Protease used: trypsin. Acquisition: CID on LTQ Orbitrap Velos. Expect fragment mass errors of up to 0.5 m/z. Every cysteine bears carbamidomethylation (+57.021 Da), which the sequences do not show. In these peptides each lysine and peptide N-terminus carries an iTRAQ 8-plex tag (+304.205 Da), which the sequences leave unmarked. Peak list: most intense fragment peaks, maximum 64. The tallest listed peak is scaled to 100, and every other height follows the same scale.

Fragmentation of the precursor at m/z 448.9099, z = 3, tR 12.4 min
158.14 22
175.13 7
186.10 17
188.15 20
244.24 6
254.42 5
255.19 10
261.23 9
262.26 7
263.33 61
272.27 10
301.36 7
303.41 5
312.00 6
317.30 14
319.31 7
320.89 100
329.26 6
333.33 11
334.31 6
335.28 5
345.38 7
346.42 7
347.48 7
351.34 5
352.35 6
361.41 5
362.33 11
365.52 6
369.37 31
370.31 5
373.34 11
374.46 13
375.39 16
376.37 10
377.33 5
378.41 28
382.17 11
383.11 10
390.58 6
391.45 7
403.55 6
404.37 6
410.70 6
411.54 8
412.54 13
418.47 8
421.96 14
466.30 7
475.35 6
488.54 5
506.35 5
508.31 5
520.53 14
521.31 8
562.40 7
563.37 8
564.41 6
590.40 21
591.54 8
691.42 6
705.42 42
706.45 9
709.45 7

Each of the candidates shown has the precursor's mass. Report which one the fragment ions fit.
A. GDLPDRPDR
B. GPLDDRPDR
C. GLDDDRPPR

Option C. Matched b and y ions by option: 6 for A, 4 for B and 11 for C.

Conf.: 0.99
Labelled peaks: y(1)-17 at 158.14, y(1) at 175.13, y(2)-17 at 255.19, y(4)^2 at 263.33, y(2) at 272.27, y(5)^2 at 320.89, y(3)-18 at 351.34, b(1) at 362.33, y(3) at 369.37, y(3) iso1 at 370.31, y(6)^2 at 378.41, b(2) at 475.35, a(3) at 562.40, b(3) at 590.40, b(3) iso1 at 591.54, b(4) at 705.42, b(4) iso1 at 706.45